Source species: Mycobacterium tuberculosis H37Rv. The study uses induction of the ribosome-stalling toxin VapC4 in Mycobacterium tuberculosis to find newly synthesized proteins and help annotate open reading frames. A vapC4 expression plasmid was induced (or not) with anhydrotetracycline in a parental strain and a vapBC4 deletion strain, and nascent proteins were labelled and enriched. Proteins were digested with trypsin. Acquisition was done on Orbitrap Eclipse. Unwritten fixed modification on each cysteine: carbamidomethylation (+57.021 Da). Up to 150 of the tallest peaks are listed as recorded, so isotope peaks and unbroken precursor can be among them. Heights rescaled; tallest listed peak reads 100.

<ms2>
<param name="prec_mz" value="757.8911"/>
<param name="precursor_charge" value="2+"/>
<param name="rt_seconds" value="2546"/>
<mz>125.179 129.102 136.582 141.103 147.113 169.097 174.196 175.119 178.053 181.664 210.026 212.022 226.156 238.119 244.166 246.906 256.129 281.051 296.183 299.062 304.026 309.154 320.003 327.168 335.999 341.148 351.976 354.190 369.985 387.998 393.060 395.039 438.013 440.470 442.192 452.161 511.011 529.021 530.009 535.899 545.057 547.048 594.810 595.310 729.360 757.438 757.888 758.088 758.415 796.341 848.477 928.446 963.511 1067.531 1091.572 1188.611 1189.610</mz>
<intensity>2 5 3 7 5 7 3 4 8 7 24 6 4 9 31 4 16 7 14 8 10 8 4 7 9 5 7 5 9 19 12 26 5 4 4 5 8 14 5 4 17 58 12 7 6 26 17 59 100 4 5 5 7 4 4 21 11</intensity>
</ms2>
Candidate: PASAPQDTTTSTIPK
Confidence in the match: confident, 99%
Elemental formula: C64H107N17O25
Precursor mass error: +3.5 ppm
Matched intensity: 27%
Bonds covered: 8 of 14
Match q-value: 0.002
Source protein: RNA polymerase sigma factor SigA (sigA, P9WGI1)
Position in protein: 60-74
Observed mass: 1513.768 Da
Peak identities:
mz,ion
147.113,y1 +K
244.166,y2 +P
848.477,y8
963.511,y9 +D
1091.572,y10 +Q
1188.611,y11 +P
594.810,y11^2+
169.097,b2 +PA
256.129,b3 +S
327.168,b4 +A
129.102,y1-H2O
226.156,y2-H2O
238.119,b3-H2O
309.154,b4-H2O
141.103,a2
757.888,precursor^2+
341.148,internal PQD
442.192,internal PQDT
595.310,y11^2+ isotope
1189.610,y11 isotope